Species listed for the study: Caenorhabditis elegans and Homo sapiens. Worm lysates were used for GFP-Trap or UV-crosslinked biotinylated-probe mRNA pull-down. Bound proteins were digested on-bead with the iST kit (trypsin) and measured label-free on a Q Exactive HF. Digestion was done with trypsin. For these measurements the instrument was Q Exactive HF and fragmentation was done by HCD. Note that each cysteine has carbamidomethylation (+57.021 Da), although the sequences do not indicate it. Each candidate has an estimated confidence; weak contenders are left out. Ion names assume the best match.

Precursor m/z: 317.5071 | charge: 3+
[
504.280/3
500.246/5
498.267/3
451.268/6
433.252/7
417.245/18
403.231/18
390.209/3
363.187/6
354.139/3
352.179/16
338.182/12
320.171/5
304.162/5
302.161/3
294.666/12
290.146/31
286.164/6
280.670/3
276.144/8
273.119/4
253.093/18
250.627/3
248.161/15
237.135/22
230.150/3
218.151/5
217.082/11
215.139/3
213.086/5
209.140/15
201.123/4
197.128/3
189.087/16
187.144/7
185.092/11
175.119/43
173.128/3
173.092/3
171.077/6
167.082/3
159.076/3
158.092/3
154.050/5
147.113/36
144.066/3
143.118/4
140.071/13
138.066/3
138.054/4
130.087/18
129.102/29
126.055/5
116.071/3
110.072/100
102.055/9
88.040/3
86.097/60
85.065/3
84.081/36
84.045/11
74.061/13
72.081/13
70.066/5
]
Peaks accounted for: 147.11 = y1, 74.06 = y1++, 248.16 = y2, 363.19 = y3, 500.25 = y4, 250.63 = y4++, 237.14 = b2, 338.18 = b3, 451.27 = b4, 294.67 = b5++, 352.18 = b6++, 129.10 = y1-H2O, 130.09 = y1-NH3, 230.15 = y2-H2O, 116.07 = y2-NH3++, 173.09 = y3-H2O++, 320.17 = b3-H2O, 433.25 = b4-H2O, 209.14 = a2, 173.13 = internal VT-CO, 187.14 = internal TI-CO, 189.09 = internal DT-CO, 197.13 = internal TI-H2O, 201.12 = internal VT, 215.14 = internal TI, 217.08 = internal DT, 253.09 = internal HD, 354.14 = internal HDT, 72.08 = imm(V), 84.08 = imm(K-NH3), 86.10 = imm(L/I), 88.04 = imm(D), 110.07 = imm(H)
Best match: HVTIHDTK
Estimated confidence: 99%
Mods: none
Formula: C41H67N13O13
Theoretical neutral mass: 949.4981 Da
Precursor mass error: +1.4 ppm
Intensity explained: 67%
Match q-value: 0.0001
Residues the ladder does not order: H1-V2